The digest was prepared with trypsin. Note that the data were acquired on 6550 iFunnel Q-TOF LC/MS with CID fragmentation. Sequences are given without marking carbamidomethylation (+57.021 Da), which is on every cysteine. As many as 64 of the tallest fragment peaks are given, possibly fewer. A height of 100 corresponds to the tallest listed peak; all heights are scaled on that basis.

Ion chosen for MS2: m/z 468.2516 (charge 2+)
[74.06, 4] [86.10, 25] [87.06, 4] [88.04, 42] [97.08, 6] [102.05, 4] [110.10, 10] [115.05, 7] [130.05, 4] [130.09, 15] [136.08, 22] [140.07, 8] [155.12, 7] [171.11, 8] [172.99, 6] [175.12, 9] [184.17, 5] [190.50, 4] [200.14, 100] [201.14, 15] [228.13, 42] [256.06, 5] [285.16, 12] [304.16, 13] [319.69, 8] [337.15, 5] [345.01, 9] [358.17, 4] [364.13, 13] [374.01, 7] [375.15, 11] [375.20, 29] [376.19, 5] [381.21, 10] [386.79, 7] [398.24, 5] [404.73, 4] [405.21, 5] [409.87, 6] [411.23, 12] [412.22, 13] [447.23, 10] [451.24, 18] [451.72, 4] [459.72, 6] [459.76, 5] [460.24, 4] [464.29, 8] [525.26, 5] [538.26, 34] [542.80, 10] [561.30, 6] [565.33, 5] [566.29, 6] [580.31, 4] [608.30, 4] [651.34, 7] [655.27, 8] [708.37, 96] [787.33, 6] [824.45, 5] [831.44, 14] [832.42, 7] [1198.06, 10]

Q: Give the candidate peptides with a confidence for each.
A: {"NLGLYAER": "99%"}

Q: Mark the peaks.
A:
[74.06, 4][unknown] [86.10, 25][immonium L/I] [87.06, 4][a1] [88.04, 42][unknown] [97.08, 6][unknown] [102.05, 4][unknown] [110.10, 10][unknown] [115.05, 7][unknown] [130.05, 4][unknown] [130.09, 15][unknown] [136.08, 22][immonium Y] [140.07, 8][unknown] [155.12, 7][unknown] [171.11, 8][LG internal] [172.99, 6][unknown] [175.12, 9][y1] [184.17, 5][unknown] [190.50, 4][unknown] [200.14, 100][a2] [201.14, 15][unknown] [228.13, 42][b2] [256.06, 5][unknown] [285.16, 12][b3] [304.16, 13][y2] [319.69, 8][unknown] [337.15, 5][unknown] [345.01, 9][unknown] [358.17, 4][y3-17] [364.13, 13][unknown] [374.01, 7][unknown] [375.15, 11][unknown] [375.20, 29][y3] [376.19, 5][unknown] [381.21, 10][unknown] [386.79, 7][unknown] [398.24, 5][b4] [404.73, 4][unknown] [405.21, 5][GLYA internal] [409.87, 6][unknown] [411.23, 12][y7^2] [412.22, 13][unknown] [447.23, 10][unknown] [451.24, 18][unknown] [451.72, 4][unknown] [459.72, 6][unknown] [459.76, 5][unknown] [460.24, 4][unknown] [464.29, 8][unknown] [525.26, 5][unknown] [538.26, 34][y4] [542.80, 10][unknown] [561.30, 6][b5] [565.33, 5][unknown] [566.29, 6][unknown] [580.31, 4][unknown] [608.30, 4][unknown] [651.34, 7][unknown] [655.27, 8][unknown] [708.37, 96][y6] [787.33, 6][unknown] [824.45, 5][unknown] [831.44, 14][unknown] [832.42, 7][unknown] [1198.06, 10][unknown]